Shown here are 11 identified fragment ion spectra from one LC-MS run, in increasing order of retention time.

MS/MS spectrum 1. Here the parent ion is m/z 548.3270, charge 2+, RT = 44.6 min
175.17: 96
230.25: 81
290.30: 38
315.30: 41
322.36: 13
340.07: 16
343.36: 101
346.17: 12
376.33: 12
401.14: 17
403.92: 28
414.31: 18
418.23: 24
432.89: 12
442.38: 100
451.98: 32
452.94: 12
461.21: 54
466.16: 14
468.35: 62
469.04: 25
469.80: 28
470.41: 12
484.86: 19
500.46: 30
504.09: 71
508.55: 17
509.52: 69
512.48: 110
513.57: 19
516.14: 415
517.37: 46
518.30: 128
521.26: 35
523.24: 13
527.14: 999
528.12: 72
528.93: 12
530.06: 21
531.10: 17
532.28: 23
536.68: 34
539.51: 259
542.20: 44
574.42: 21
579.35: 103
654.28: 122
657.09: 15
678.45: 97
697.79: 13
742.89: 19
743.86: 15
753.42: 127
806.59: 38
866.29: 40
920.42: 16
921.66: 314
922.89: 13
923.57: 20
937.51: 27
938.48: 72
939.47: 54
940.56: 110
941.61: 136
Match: [TMT6plex]-LVHVQDR, very strong
Share of listed intensity explained: 31%
Peak labels: 175.17: y1 +R, 290.30: y2 +D, 418.23: y3 +Q, 654.28: y5 +HV, 753.42: y6 +V, 343.36: b1 +[TMT6plex]-L, 442.38: b2 +V, 579.35: b3 +H, 678.45: b4 +V, 806.59: b5 +Q, 921.66: b6 +D, 315.30: a1, 539.51: prec-H2O++

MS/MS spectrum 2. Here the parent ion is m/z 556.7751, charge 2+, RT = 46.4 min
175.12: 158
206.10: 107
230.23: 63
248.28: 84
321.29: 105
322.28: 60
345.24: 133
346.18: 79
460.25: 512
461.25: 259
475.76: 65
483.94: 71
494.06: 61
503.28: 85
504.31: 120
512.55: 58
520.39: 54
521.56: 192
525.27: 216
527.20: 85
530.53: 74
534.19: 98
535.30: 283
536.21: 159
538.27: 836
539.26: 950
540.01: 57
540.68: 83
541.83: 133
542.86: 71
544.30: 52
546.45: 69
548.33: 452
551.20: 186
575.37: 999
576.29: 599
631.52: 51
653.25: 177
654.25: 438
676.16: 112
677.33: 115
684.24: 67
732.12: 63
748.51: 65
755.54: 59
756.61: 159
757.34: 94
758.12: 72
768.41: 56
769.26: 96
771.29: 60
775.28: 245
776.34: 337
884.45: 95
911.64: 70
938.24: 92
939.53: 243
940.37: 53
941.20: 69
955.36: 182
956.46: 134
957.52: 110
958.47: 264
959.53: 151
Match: [TMT6plex]-DDDTVYR, very strong
Share of listed intensity explained: 30%
Peak labels: 175.12: y1 +R, 538.27: y4 +TVY, 653.25: y5 +D, 768.41: y6 +D, 345.24: b1 +[TMT6plex]-D, 460.25: b2 +D, 575.37: b3 +D, 676.16: b4 +T, 775.28: b5 +V, 520.39: y4-H2O, 757.34: b5-H2O

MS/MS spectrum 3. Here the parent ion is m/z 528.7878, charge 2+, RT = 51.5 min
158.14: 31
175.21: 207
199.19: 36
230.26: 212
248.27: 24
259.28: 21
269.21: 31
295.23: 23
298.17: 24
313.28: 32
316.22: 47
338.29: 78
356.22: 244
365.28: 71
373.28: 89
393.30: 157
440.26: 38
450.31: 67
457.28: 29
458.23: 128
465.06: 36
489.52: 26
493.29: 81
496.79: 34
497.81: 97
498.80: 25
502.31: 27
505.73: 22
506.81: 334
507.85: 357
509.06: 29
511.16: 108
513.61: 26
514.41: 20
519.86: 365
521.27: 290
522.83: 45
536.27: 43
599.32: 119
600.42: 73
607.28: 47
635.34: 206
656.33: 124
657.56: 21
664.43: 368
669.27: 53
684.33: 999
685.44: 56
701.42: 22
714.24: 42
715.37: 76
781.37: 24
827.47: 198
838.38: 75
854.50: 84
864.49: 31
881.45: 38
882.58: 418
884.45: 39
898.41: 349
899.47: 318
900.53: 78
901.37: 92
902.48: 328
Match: [TMT6plex]-YGAYPTR, very strong
Share of listed intensity explained: 47%
Peak labels: 175.21: y1 +R, 373.28: y3 +PT, 536.27: y4 +Y, 607.28: y5 +A, 664.43: y6 +G, 393.30: b1 +[TMT6plex]-Y, 450.31: b2 +G, 521.27: b3 +A, 684.33: b4 +Y, 781.37: b5 +P, 882.58: b6 +T, 158.14: y1-NH3, 259.28: y2-NH3, 356.22: y3-NH3, 864.49: b6-H2O, 365.28: a1, 493.29: a3, 854.50: a6, 519.86: prec-H2O++, 685.44: b4 isotope

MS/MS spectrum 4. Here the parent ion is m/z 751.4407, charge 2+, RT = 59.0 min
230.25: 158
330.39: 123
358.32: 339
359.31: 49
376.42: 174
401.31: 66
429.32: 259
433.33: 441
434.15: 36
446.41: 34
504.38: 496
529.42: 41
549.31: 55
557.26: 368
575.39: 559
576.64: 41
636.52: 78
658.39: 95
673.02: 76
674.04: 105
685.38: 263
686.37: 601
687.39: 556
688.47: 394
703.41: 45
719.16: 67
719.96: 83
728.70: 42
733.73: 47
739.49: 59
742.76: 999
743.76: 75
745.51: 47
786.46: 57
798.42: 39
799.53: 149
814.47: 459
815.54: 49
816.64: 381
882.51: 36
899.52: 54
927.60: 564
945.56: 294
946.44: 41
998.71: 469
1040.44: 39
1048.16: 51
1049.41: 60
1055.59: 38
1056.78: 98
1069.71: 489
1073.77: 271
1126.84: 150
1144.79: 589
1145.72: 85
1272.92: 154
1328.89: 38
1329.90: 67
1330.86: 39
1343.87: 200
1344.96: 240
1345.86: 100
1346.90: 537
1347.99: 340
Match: [TMT6plex]-QAQEQLAAGK[TMT6plex], very strong
Share of listed intensity explained: 69%
Peak labels: 376.42: y1 +K[TMT6plex], 433.33: y2 +G, 504.38: y3 +A, 575.39: y4 +A, 688.47: y5 +L, 816.64: y6 +Q, 945.56: y7 +E, 1073.77: y8 +Q, 1144.79: y9 +A, 358.32: b1 +[TMT6plex]-Q, 429.32: b2 +A, 557.26: b3 +Q, 686.37: b4 +E, 814.47: b5 +Q, 927.60: b6 +L, 998.71: b7 +A, 1069.71: b8 +A, 799.53: y6-NH3, 1055.59: y8-H2O, 330.39: a1, 401.31: a2, 529.42: a3, 658.39: a4, 786.46: a5, 899.52: a6, 742.76: prec-H2O++, 434.15: y2 isotope, 815.54: b5 isotope, 946.44: y7 isotope, 1145.72: y9 isotope

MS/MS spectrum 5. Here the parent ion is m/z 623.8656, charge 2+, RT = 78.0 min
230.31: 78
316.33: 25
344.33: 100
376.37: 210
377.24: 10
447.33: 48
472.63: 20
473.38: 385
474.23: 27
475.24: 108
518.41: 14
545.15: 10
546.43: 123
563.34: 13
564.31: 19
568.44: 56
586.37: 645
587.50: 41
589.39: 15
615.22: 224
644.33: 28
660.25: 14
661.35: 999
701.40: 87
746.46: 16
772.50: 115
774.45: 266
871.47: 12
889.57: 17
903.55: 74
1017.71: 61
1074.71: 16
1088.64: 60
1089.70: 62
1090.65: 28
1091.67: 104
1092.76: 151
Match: [TMT6plex]-NMADLPK[TMT6plex], very strong
Share of listed intensity explained: 84%
Peak labels: 376.37: y1 +K[TMT6plex], 473.38: y2 +P, 586.37: y3 +L, 701.40: y4 +D, 772.50: y5 +A, 903.55: y6 +M, 344.33: b1 +[TMT6plex]-N, 475.24: b2 +M, 546.43: b3 +A, 661.35: b4 +D, 774.45: b5 +L, 871.47: b6 +P, 568.44: y3-H2O, 644.33: b4-NH3, 316.33: a1, 447.33: a2, 615.22: prec-H2O++, 377.24: y1 isotope, 474.23: y2 isotope, 587.50: y3 isotope

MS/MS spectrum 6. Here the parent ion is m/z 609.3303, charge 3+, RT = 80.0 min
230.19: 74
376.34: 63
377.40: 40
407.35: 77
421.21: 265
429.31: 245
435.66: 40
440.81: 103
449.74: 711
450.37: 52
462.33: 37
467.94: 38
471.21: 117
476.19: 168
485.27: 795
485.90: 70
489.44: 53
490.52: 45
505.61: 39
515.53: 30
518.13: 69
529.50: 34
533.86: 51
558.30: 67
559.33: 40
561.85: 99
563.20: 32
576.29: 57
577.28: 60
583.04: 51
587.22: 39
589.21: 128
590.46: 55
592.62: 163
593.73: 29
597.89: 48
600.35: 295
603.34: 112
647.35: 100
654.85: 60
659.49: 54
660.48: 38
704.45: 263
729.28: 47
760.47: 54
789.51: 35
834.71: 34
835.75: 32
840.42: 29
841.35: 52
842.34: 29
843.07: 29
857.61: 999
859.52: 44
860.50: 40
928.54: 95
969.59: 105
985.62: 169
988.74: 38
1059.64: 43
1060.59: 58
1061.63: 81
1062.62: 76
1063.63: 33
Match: [TMT6plex]-FLVDHGAPIEQTNR, very strong
Share of listed intensity explained: 57%
Peak labels: 647.35: y5, 760.47: y6 +I, 857.61: y7 +P, 429.31: y7++, 928.54: y8 +A, 985.62: y9 +G, 561.85: y10++ +H, 704.45: b4, 449.74: b6++ +HG, 969.59: b7 +A, 485.27: b7++, 533.86: b8++ +P, 462.33: a2, 421.21: b5++ or y7-NH3++, 603.34: prec-H2O+++

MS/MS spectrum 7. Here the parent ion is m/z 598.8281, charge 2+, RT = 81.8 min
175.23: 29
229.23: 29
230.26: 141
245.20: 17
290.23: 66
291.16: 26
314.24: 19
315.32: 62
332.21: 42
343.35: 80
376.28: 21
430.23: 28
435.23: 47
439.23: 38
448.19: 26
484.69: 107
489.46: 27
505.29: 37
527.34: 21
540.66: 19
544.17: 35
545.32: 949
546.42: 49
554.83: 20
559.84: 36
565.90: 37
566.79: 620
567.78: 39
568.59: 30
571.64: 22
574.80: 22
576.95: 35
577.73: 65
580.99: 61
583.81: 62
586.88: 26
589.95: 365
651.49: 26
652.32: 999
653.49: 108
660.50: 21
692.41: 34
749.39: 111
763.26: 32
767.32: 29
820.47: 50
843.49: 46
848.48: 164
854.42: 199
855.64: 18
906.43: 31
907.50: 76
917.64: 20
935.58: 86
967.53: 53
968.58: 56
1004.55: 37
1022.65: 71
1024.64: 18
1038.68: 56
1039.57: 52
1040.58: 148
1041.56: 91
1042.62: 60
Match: [TMT6plex]-ISDFGVSSR, very strong
Share of listed intensity explained: 60%
Peak labels: 175.23: y1 +R, 448.19: y4 +VSS, 505.29: y5 +G, 652.32: y6 +F, 767.32: y7 +D, 854.42: y8 +S, 343.35: b1 +[TMT6plex]-I, 545.32: b3 +SD, 692.41: b4 +F, 749.39: b5 +G, 848.48: b6 +V, 935.58: b7 +S, 1022.65: b8 +S, 245.20: y2-NH3, 332.21: y3-NH3, 527.34: b3-H2O, 1004.55: b8-H2O, 315.32: a1, 820.47: a6, 907.50: a7, 589.95: prec-H2O++, 546.42: b3 isotope, 653.49: y6 isotope

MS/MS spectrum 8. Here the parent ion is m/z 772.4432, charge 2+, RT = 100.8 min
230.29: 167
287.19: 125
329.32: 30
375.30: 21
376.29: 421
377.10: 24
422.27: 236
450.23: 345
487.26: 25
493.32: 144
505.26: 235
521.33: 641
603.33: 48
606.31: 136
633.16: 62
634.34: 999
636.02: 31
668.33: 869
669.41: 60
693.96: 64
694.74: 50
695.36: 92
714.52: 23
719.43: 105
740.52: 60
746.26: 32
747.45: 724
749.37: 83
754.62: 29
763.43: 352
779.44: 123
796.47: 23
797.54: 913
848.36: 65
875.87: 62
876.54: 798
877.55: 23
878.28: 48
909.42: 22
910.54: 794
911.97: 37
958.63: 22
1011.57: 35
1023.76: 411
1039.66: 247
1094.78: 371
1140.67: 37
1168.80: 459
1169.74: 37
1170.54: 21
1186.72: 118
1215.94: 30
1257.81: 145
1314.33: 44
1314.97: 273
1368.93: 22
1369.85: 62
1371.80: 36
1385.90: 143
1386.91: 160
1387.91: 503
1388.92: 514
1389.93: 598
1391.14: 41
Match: [TMT6plex]-GYALIEYEK[TMT6plex], very strong
Share of listed intensity explained: 72%
Peak labels: 376.29: y1 +K[TMT6plex], 505.26: y2 +E, 668.33: y3 +Y, 797.54: y4 +E, 910.54: y5 +I, 1023.76: y6 +L, 1094.78: y7 +A, 1257.81: y8 +Y, 287.19: b1 +[TMT6plex]-G, 450.23: b2 +Y, 521.33: b3 +A, 634.34: b4 +L, 747.45: b5 +I, 876.54: b6 +E, 1039.66: b7 +Y, 1168.80: b8 +E, 487.26: y2-H2O, 779.44: y4-H2O, 422.27: a2, 493.32: a3, 719.43: a5, 1011.57: a7, 1140.67: a8, 763.43: prec-H2O++, 377.10: y1 isotope, 669.41: y3 isotope, 877.55: b6 isotope, 1169.74: b8 isotope

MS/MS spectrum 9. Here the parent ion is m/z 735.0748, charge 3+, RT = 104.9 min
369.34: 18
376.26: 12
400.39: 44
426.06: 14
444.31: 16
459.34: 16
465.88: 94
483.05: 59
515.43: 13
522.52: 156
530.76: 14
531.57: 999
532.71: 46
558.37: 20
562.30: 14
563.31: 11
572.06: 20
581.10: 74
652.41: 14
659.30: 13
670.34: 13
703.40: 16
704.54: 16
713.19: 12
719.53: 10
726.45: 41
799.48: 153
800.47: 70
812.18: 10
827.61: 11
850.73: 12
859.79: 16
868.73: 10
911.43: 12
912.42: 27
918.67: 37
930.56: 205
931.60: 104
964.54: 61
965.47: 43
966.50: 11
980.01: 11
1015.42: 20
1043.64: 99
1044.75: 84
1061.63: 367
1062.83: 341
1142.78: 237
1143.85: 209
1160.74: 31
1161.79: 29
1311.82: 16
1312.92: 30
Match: [TMT6plex]-LTPEEMIVPPQSHGLVAR, very strong
Share of listed intensity explained: 74%
Peak labels: 964.54: y9, 483.05: y9++, 1061.63: y10 +P, 531.57: y10++, 1160.74: y11 +V, 581.10: y11++, 799.48: b5, 400.39: b5++, 930.56: b6 +M, 465.88: b6++, 1043.64: b7 +I, 1142.78: b8 +V, 522.52: y10-H2O++ or b7++, 800.47: b5 isotope, 931.60: b6 isotope, 965.47: y9 isotope, 1143.85: b8 isotope

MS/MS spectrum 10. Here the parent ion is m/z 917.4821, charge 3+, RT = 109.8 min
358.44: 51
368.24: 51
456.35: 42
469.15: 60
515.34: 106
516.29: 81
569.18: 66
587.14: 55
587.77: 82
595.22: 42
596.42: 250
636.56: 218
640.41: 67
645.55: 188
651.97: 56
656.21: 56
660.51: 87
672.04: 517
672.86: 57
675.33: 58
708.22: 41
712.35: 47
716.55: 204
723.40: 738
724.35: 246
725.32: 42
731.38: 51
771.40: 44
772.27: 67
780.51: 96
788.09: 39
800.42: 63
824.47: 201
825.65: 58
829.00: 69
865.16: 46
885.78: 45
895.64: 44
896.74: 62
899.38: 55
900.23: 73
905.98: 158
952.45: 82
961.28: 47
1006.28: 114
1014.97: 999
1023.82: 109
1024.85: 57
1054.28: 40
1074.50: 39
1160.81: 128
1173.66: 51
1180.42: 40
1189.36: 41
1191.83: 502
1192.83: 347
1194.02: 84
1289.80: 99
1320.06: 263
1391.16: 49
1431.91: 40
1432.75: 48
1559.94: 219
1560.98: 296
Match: [TMT6plex]-LLLAC[Carbamidomethyl]C[Carbamidomethyl]NNTAAQPAAQTPPSGPLR, very strong
Share of listed intensity explained: 64%
Peak labels: 723.40: y7, 824.47: y8 +T, 952.45: y9 +Q, 1023.82: y10 +A, 1191.83: y12 +PA, 596.42: y12++, 1320.06: y13 +Q, 660.51: y13++, 456.35: b2 +[TMT6plex]-LL, 640.41: b4 +LA, 1074.50: b7 +C[Carbamidomethyl]C[Carbamidomethyl]N, 1289.80: b9 +NT, 645.55: b9++, 1431.91: b11 +AA, 716.55: b11++, 1559.94: b12 +Q, 780.51: b12++, 829.00: b13++ +P, 900.23: b15++ +AA, 1014.97: b17++ +QT, 1054.28: b18-H2O++, 1160.81: a8, 587.77: y12-H2O++ or y12-NH3++, 724.35: y7 isotope, 825.65: y8 isotope, 1024.85: y10 isotope, 1192.83: y12 isotope

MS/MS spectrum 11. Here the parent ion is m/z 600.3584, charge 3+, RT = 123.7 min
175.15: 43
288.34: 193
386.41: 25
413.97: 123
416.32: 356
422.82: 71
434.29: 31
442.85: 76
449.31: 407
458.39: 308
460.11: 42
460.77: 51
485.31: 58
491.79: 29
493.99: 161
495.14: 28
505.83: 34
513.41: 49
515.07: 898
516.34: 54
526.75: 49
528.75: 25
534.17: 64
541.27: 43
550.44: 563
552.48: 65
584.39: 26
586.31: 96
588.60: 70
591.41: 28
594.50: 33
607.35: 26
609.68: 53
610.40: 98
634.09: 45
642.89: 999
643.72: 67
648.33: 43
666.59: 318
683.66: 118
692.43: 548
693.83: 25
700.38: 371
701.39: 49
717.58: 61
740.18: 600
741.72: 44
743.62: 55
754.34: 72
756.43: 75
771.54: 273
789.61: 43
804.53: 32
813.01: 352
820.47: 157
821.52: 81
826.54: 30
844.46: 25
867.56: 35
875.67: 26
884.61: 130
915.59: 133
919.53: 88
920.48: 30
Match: [TMT6plex]-ALVTETALANAVQLR, very strong
Share of listed intensity explained: 66%
Peak labels: 175.15: y1 +R, 288.34: y2 +L, 416.32: y3 +Q, 586.31: y5 +AV, 700.38: y6 +N, 771.54: y7 +A, 884.61: y8 +L, 442.85: y8++, 513.41: b3 +[TMT6plex]-ALV, 743.62: b5 +TE, 844.46: b6 +T, 915.59: b7 +A, 458.39: b7++, 515.07: b8++ +L, 550.44: b9++ +A, 642.89: b11++ +NA, 692.43: b12++ +V, 813.01: b14++ +QL, 826.54: b6-H2O, 449.31: b7-H2O++, 683.66: b12-H2O++, 701.39: y6 isotope

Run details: The analysed material came from Paratrimastix pyriformis. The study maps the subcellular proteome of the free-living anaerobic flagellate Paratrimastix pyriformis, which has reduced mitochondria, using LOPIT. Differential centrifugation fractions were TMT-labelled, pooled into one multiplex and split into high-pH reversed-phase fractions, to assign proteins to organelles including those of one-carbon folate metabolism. Sample conditions: material: cells; tmt channels: differential centrifugation subcellular fractions (LOPIT). Cleavage enzyme: trypsin. Instrument: Orbitrap Fusion, CID. Fragment masses are of low resolution, good to about 0.5 m/z.